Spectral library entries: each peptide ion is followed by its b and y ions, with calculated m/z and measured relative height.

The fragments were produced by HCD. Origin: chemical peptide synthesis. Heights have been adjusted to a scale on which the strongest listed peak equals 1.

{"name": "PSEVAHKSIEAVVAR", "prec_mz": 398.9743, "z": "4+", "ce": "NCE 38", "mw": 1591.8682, "productMz": [173.12,175.12,185.09,246.16,311.15,314.13,317.17,345.22,375.20,413.20,418.72,444.29,484.24,515.33,621.30,644.37,749.39,844.49,972.58], "rel_int": [0.01,0.59,0.11,0.52,0.01,0.12,0.01,1.00,0.03,0.07,0.02,0.24,0.04,0.17,0.09,0.03,0.03,0.02,0.01], "annotation": ["y3 2+","y1","b2","y2","b6 2+","b3","b9 3+","y3","b7 2+","b4","b8 2+","y4","b5","y5","b6","y6","b7","y8","y9"]}

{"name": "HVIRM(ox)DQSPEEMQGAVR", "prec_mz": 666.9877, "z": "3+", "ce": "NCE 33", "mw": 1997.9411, "productMz": [175.12,237.13,384.69,402.25,448.72,492.24,508.75,661.35,790.39,881.91,919.43,931.45,1016.48], "rel_int": [0.79,0.98,0.23,0.19,0.21,0.31,0.61,0.81,0.53,0.82,0.23,0.21,1.00], "annotation": ["y1","b2","b6 2+","y4","b7 2+","b8 2+","y9 2+","y6","y7","y15 2+","y8","y16 2+","y9"]}

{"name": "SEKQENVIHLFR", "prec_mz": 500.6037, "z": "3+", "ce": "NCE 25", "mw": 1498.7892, "productMz": [175.12,217.08,286.67,322.19,343.21,345.18,358.66,392.75,408.20,435.27,449.77,464.74,473.24,514.29,533.27,572.33,578.32,589.81,602.28,642.36,685.41,716.32,784.48,815.39,898.53,928.47], "rel_int": [0.04,0.17,0.35,0.11,0.19,0.04,0.13,0.04,0.18,0.32,0.09,0.04,0.05,0.17,0.17,1.00,0.39,0.04,0.05,0.63,0.31,0.19,0.05,0.42,0.01,0.08], "annotation": ["y1","b2","y4 2+","y2","y5 2+","b3","b6 2+","y6 2+","b7 2+","y3","y7 2+","b8 2+","b4","y8 2+","b9 2+","y4","y9 2+","b10 2+","b5","y10 2+","y5","b6","y6","b7","y7","b8"]}

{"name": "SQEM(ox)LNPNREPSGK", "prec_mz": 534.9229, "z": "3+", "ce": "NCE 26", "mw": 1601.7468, "productMz": [147.11,204.13,216.10,291.17,345.14,388.22,442.73,492.18,499.75,556.30,605.26,608.27,629.81,694.34,719.30,758.36,884.46,998.50,1111.59], "rel_int": [0.01,0.01,0.27,0.01,0.04,0.05,0.15,0.02,0.12,0.12,0.01,0.01,0.21,1.00,0.01,0.02,0.05,0.01,0.01], "annotation": ["y1","y2","b2","y3","b3","y4","y8 2+","b4","y9 2+","y10 2+","b5","b10 2+","y11 2+","y12 2+","b6","y13 2+","y8","y9","y10"]}

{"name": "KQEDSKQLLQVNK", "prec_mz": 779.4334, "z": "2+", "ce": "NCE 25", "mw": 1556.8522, "productMz": [261.16,360.22,488.28,501.23,706.38,715.39,957.50,1057.64,1070.58,1198.64,1297.71,1301.71], "rel_int": [0.76,0.44,0.23,0.42,0.54,1.00,0.30,0.31,0.30,0.31,0.38,0.18], "annotation": ["y2","y3","y4","b4","b12 2+","y12 2+","b8","y9","b9","b10","b11","y11"]}

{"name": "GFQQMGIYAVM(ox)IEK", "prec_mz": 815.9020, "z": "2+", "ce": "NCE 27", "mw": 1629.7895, "productMz": [147.11,205.10,276.16,333.16,389.24,461.21,520.28,536.27,592.25,635.34,649.28,706.38,713.86,762.36,869.44,925.42,982.53,1039.55,1170.59,1298.65], "rel_int": [0.10,0.19,0.07,0.28,0.10,0.17,0.02,0.27,0.18,0.19,0.07,0.27,0.03,0.09,0.75,0.02,0.14,1.00,0.54,0.25], "annotation": ["y1","b2","y2","b3","y3","b4","y9 2+","y4","b5","y5","b6","y6","y12 2+","b7","y7","b8","y8","y9","y10","y11"]}

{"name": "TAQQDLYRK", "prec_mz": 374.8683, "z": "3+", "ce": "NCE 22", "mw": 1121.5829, "productMz": [147.11,173.09,290.18,411.73,466.28,475.76,511.27,694.39], "rel_int": [0.07,0.28,0.05,0.09,0.11,0.64,1.00,0.07], "annotation": ["y1","b2","y4 2+","y6 2+","y3","y7 2+","y8 2+","y5"]}

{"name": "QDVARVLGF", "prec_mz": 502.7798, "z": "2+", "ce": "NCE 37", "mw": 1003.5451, "productMz": [166.09,223.11,244.09,285.65,336.19,343.16,420.24,570.30,591.36,662.40,669.37,761.47,782.45,839.47,876.49], "rel_int": [1.00,0.56,0.21,0.01,0.04,0.04,0.29,0.11,0.27,0.96,0.08,0.90,0.06,0.07,0.47], "annotation": ["y1","y2","b2","b5 2+","y3","b3","b8 2+","b5","y5","y6","b6","y7","b7","b8","y8"]}

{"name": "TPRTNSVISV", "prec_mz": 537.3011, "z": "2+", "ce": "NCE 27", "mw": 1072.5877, "productMz": [118.09,205.12,318.20,329.17,378.70,435.25,456.26,478.76,570.30,657.33,756.40,869.48,956.52], "rel_int": [0.09,0.80,0.10,0.04,0.16,0.08,0.01,0.12,0.02,0.16,0.87,1.00,0.11], "annotation": ["y1","y2","y3","b6 2+","b7 2+","b8 2+","b4","b9 2+","b5","b6","b7","b8","b9"]}

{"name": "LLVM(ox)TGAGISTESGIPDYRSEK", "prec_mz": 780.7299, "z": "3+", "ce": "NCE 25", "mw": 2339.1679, "productMz": [147.11,227.18,326.24,447.72,473.28,574.33,682.35,691.33,734.85,759.41,791.39,819.90,855.42,883.93,894.43,934.46,1007.97,1057.51,1064.54,1151.57], "rel_int": [0.11,0.74,0.26,0.30,0.13,0.06,0.14,0.06,0.15,0.37,0.08,0.17,0.17,1.00,0.65,0.75,0.74,0.72,0.12,0.08], "annotation": ["y1","b2","b3","y7 2+","b4","b5","y5","y12 2+","y13 2+","b8","y14 2+","y15 2+","y16 2+","y17 2+","y7","y18 2+","y19 2+","y20 2+","y9","y10"]}